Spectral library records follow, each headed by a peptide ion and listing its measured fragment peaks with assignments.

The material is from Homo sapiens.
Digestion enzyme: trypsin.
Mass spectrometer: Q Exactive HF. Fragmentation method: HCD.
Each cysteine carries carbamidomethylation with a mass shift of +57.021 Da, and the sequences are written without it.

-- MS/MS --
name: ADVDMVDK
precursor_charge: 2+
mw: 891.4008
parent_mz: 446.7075
|| Mass || rel. int. [%] || ion ||
|| 101.07 || 14.7 ||  ||
|| 101.11 || 7.5 || immonium K ||
|| 102.06 || 11.8 ||  ||
|| 104.05 || 18.7 || immonium M ||
|| 110.07 || 42.2 ||  ||
|| 115.09 || 25.0 ||  ||
|| 117.07 || 7.3 ||  ||
|| 120.08 || 24.4 ||  ||
|| 127.05 || 11.0 ||  ||
|| 129.07 || 7.4 ||  ||
|| 129.10 || 100.0 || y1-18 ||
|| 130.09 || 46.8 || y1-17 ||
|| 133.04 || 7.1 ||  ||
|| 133.06 || 6.6 ||  ||
|| 136.08 || 24.2 ||  ||
|| 141.07 || 85.4 ||  ||
|| 143.12 || 11.5 ||  ||
|| 145.06 || 14.0 ||  ||
|| 147.11 || 100.0 || y1 ||
|| 149.04 || 19.4 ||  ||
|| 155.08 || 9.9 ||  ||
|| 156.08 || 36.6 ||  ||
|| 158.09 || 11.8 ||  ||
|| 159.08 || 66.2 || a2 ||
|| 159.09 || 11.1 ||  ||
|| 159.11 || 14.7 ||  ||
|| 167.06 || 10.5 ||  ||
|| 169.10 || 6.7 ||  ||
|| 171.11 || 14.2 ||  ||
|| 173.09 || 6.5 ||  ||
|| 173.13 || 23.0 ||  ||
|| 174.10 || 16.6 ||  ||
|| 175.12 || 57.2 ||  ||
|| 183.11 || 11.3 ||  ||
|| 186.12 || 14.7 ||  ||
|| 187.07 || 65.6 || b2 ||
|| 187.09 || 8.7 ||  ||
|| 187.11 || 26.0 ||  ||
|| 187.14 || 6.3 ||  ||
|| 198.12 || 6.6 ||  ||
|| 201.12 || 45.4 ||  ||
|| 203.15 || 10.6 ||  ||
|| 204.13 || 13.7 ||  ||
|| 215.10 || 17.9 ||  ||
|| 215.14 || 10.4 ||  ||
|| 219.08 || 13.8 ||  ||
|| 225.04 || 9.9 ||  ||
|| 226.12 || 38.8 ||  ||
|| 229.12 || 19.9 ||  ||
|| 240.13 || 12.5 ||  ||
|| 244.13 || 11.6 || y2-18 ||
|| 245.14 || 22.0 ||  ||
|| 246.15 || 22.6 ||  ||
|| 246.18 || 9.3 ||  ||
|| 247.07 || 22.4 ||  ||
|| 255.15 || 7.2 ||  ||
|| 258.14 || 13.7 || a3 ||
|| 260.20 || 26.6 ||  ||
|| 262.14 || 75.8 || y2 ||
|| 273.13 || 32.1 ||  ||
|| 288.20 || 8.5 ||  ||
|| 330.13 || 17.2 || int. DVD ||
|| 333.19 || 6.3 ||  ||
|| 341.02 || 6.1 ||  ||
|| 342.02 || 15.5 ||  ||
|| 343.02 || 8.1 ||  ||
|| 343.20 || 9.0 || y3-18 ||
|| 346.14 || 33.4 || int. VDM ||
|| 358.67 || 6.9 ||  ||
|| 359.03 || 35.4 ||  ||
|| 360.03 || 68.9 ||  ||
|| 361.03 || 46.8 ||  ||
|| 361.21 || 29.8 || y3 ||
|| 372.20 || 18.4 ||  ||
|| 385.17 || 7.3 ||  ||
|| 390.67 || 16.6 ||  ||
|| 429.25 || 7.4 ||  ||
|| 436.20 || 8.9 ||  ||
|| 437.73 || 13.4 ||  ||
|| 461.17 || 14.0 || int. DVDM ||
|| 492.25 || 46.6 || y4 ||
|| 519.27 || 61.3 ||  ||
|| 521.27 || 9.3 ||  ||
|| 539.22 || 6.6 ||  ||
|| 549.28 || 10.3 ||  ||
|| 588.28 || 6.4 ||  ||
|| 607.27 || 68.5 || y5 ||
|| 610.26 || 6.2 ||  ||
|| 620.33 || 12.6 ||  ||
|| 630.30 || 11.4 ||  ||
|| 648.31 || 93.8 ||  ||
|| 664.31 || 13.1 ||  ||
|| 691.36 || 7.0 ||  ||
|| 700.37 || 6.8 ||  ||
|| 706.34 || 52.7 || y6 ||
|| 747.38 || 16.7 ||  ||
|| 764.38 || 8.0 ||  ||
|| 779.33 || 12.7 ||  ||
|| 821.37 || 23.2 || y7 ||
|| 872.41 || 7.6 ||  ||
Probability: 99%